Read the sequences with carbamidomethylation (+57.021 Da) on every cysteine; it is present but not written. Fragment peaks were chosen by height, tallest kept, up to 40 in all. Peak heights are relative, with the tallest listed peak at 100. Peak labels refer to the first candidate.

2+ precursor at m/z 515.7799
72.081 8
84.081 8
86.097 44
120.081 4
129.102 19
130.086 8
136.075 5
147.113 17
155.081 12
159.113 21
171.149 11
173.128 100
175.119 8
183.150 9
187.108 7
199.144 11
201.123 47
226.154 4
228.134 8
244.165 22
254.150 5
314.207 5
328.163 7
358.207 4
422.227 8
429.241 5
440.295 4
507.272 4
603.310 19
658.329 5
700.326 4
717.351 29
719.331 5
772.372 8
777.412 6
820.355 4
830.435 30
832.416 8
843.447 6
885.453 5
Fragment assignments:
y1	147.113
y2	244.165
y3	358.207
y4	429.241
y6	603.310
y7	717.351
y8	830.435
b2	201.123
b3	314.207
y1-H2O	129.102
y1-NH3	130.086
y2-H2O	226.154
y7-NH3	700.326
a2	173.128
internal LN	228.134
K-NH3 immonium	84.081
L/I immonium	86.097
Leading candidate: SILNSSANPK
Confidence in the match: 0.99
Could also be: none
PTMs: none
Elemental formula: C43H75N13O16
Calculated mass: 1029.5455 Da
Error: -0.2 ppm
Explained intensity: 69%
Bonds covered: 7 of 9
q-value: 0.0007
Source protein: Peptidase M24 domain-containing protein (PSYICH_LOCUS6878, A0A9P0GDS9)
Protein positions: 355-364
Taxon: Psylliodes chrysocephalus
Precursor neutral mass: 1029.545 Da
Order taken from the database: S1-I2

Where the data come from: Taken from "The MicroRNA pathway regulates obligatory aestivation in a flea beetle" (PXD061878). The sample is from Psylliodes chrysocephalus. Conditions of this sample: material: whole body, adult females (pool of 4). Proteins were digested with trypsin. Data were collected with HCD fragmentation on Q Exactive.